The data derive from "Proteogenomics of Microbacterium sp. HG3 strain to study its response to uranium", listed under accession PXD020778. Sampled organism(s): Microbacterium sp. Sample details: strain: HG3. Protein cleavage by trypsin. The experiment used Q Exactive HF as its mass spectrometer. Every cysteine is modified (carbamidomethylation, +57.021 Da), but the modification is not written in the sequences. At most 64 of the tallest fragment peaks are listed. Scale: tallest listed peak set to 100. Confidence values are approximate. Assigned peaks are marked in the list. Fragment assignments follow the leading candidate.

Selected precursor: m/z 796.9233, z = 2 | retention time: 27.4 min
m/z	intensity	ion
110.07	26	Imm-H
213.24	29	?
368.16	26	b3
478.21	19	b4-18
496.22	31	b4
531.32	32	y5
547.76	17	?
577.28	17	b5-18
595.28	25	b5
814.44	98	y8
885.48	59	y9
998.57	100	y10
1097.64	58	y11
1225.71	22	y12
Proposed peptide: ETHQVLAPADGVVTR (90%)
Modified residues: none
Mass error: +0.1 ppm
Bond coverage: 6 of 14
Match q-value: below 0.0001
Neutral mass: 1591.832 Da
Order not fixed by the main ion series: E1-H3, P8-D10, G11-R15